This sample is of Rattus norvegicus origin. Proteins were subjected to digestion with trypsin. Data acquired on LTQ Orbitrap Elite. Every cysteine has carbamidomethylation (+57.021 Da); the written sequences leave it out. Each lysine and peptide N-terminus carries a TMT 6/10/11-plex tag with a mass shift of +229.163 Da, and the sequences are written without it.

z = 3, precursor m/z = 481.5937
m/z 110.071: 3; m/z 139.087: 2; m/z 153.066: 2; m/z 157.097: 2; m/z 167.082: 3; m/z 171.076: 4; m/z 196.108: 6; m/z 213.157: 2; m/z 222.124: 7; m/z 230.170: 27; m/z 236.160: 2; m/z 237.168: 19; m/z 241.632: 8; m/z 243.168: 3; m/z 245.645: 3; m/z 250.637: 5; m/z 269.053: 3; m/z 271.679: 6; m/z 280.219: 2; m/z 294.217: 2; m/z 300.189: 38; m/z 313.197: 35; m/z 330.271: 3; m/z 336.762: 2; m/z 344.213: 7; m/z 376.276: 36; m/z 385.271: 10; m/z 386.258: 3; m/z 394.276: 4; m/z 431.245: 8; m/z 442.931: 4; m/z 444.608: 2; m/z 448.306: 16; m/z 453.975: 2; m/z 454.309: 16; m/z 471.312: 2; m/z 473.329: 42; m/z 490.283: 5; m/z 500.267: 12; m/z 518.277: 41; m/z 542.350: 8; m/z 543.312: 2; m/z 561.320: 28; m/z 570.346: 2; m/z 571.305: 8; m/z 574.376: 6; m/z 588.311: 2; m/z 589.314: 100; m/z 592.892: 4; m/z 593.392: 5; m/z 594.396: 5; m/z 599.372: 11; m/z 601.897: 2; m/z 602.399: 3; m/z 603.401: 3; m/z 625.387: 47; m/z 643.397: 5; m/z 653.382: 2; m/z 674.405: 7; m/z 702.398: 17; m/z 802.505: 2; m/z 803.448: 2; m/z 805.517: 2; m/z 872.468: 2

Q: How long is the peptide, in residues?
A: Its length is 9 residues.

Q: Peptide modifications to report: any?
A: Yes, specifically phosphorylation on S7.

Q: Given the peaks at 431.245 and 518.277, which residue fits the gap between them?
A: A difference of 87.032 is observed; it matches serine (S), residue mass 87.032.

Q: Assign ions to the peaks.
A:
* 376.276 = y1 +K
* 473.329 = y2 +P
* 237.168 = y2^2+
* 344.213 = b1 +N
* 431.245 = b2 +S
* 518.277 = b3 +S
* 589.314 = b4 +A
* 702.398 = b5 +I
* 803.448 = b6 +T
* 542.350 = y3-H3PO4
* 271.679 = y3-H3PO4^2+
* 643.397 = y4-H3PO4
* 500.267 = b3-H2O
* 571.305 = b4-H2O
* 872.468 = b7-H3PO4
* 490.283 = a3
* 561.320 = a4
* 674.405 = a5
* 269.053 = int(TS(ph))
* 230.170 = intact tag

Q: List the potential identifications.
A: NSSAITS(ph)PK [99%]

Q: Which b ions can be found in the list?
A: b1, b2, b3, b4, b5 and b6.

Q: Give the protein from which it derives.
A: Calcium/calmodulin-dependent protein kinase type II subunit beta (Camk2b, P08413), residues 361 to 369.

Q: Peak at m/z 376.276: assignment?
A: The signal at m/z 376.276 corresponds to y1, namely the last residue (K), charge 1+.